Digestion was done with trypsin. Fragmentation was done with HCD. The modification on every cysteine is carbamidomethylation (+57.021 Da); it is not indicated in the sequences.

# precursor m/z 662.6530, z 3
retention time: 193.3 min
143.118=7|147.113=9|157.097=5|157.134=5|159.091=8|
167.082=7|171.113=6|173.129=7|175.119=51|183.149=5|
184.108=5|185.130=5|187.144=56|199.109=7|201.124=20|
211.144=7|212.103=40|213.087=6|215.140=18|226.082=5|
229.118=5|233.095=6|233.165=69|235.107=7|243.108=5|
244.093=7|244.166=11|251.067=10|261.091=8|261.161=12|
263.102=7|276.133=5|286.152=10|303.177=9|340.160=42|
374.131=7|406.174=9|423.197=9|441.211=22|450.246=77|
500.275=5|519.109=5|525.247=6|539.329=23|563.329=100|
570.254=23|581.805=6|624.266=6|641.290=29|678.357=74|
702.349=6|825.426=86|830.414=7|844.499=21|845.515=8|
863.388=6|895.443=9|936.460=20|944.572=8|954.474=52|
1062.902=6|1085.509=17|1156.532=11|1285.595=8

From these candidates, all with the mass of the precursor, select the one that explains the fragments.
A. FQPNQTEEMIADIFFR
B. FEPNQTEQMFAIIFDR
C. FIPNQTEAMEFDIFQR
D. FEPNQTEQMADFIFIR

C, i.e. FIPNQTEAMEFDIFQR. The number of matched b and y ions is 2 for A, 1 for B, 13 for C and 1 for D.

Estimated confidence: secure, 99%
Interpreted peaks:
| m/z | ion |
|---|---|
| 175.119 | y1 |
| 303.177 | y2 |
| 450.246 | y3 |
| 563.329 | y4 |
| 678.357 | y5 |
| 825.426 | y6 |
| 954.474 | y7 |
| 1085.509 | y8 |
| 1156.532 | y9 |
| 1285.595 | y10 |
| 863.388 | y14^2+ |
| 261.161 | b2 |
| 830.414 | b7 |
| 286.152 | y2-17 |
| 936.460 | y7-18 |
| 233.165 | a2 |
| 183.149 | IP-28 internal |
| 184.108 | PN-28 internal |
| 201.124 | DI-28 internal |
| 211.144 | IP internal |
| 212.103 | PN internal |
| 229.118 | DI internal |
| 233.095 | ME-28 internal |
| 235.107 | FD-28 internal |
| 243.108 | NQ internal |
| 261.091 | ME internal |
| 263.102 | FD internal |
| 276.133 | FQ internal |
| 340.160 | PNQ internal |
| 441.211 | PNQT internal |
| 570.254 | PNQTE internal |
| 641.290 | PNQTEA internal |